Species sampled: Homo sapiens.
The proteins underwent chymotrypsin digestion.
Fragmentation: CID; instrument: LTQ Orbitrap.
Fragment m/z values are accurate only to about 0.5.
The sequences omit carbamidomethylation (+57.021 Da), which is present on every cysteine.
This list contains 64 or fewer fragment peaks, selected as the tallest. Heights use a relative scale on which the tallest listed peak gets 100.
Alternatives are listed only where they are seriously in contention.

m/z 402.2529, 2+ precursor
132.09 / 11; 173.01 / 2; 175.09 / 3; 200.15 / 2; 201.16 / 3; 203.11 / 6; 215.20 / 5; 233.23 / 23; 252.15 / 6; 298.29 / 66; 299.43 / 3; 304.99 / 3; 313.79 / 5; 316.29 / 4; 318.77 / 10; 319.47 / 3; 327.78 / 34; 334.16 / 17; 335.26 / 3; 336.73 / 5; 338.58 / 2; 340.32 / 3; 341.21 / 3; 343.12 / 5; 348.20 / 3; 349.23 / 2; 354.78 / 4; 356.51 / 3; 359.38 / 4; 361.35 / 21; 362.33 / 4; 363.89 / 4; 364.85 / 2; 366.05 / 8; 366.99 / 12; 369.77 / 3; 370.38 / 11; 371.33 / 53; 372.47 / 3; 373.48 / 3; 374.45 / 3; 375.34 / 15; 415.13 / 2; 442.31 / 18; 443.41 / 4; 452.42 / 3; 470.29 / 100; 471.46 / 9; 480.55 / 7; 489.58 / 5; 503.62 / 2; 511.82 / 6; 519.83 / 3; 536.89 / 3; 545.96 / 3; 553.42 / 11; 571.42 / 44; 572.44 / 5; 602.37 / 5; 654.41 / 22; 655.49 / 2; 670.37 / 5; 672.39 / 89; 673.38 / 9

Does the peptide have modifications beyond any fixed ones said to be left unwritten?
Nope.

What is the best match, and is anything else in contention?
* RTIVTTL - 99%

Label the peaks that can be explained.
470.29 → b4
672.39 → b6
371.33 → b3
571.42 → b5
233.23 → y2
654.41 → b6-H2O
442.31 → a4
334.16 → y3
553.42 → b5-H2O
132.09 → y1
471.46 → b4 isotope
673.38 → b6 isotope
572.44 → b5 isotope
372.47 → b3 isotope
655.49 → b6-H2O isotope

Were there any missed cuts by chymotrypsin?
No site was missed.

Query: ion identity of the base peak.
Assignment for m/z 470.29: b4, i.e. the first 4 residues (RTIV), charge 1+.